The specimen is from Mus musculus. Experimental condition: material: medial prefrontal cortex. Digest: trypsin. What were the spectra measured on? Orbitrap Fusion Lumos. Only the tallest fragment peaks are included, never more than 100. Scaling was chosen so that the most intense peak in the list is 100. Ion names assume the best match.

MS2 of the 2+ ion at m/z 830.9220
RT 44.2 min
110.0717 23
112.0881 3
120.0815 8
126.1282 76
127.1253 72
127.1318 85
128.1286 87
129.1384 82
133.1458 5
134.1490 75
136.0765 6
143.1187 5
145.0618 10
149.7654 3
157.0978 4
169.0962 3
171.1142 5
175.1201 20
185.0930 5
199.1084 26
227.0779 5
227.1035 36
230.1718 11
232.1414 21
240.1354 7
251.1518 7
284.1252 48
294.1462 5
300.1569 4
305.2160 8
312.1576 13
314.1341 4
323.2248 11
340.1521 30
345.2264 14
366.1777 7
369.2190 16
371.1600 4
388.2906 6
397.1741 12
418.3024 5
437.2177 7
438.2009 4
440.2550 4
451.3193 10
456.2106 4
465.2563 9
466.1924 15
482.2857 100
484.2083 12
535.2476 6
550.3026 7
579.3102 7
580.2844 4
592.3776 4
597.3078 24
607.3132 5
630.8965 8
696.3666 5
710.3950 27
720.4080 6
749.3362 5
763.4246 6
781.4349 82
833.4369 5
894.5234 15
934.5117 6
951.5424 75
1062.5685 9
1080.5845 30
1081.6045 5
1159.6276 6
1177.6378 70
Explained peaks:
175.1201	y1 +R
232.1414	y2 +G
345.2264	y3 +L
482.2857	y4 +H
597.3078	y5 +D
710.3950	y6 +L
781.4349	y7 +A
894.5234	y8 +I
951.5424	y9 +G
1080.5845	y10 +E
1177.6378	y11 +P
340.1521	b3 +Q[Ammonia-loss]DL
397.1741	b4 +G
484.2083	b5 +S
465.2563	y4-NH3
580.2844	y5-NH3
763.4246	y7-H2O
934.5117	y9-NH3
1062.5685	y10-H2O
1159.6276	y11-H2O
466.1924	b5-H2O
312.1576	a3
456.2106	a5
143.1187	internal LG-CO
145.0618	internal GS
157.0978	internal SP-CO
171.1142	internal LG
185.0930	internal SP
199.1084	internal PE-CO
227.1035	internal PE
251.1518	internal HL
284.1252	internal PEG
300.1569	internal EGI
314.1341	internal SPE
366.1777	internal LDH
371.1600	internal GSPE
437.2177	internal ALDH
110.0717	imm(H)
112.0881	imm(R-NH3)
Likeliest peptide: Q[Ammonia-loss]DLGSPEGIALDHLGR (0.70); other (0.30)
Measured neutral mass: 1659.829 Da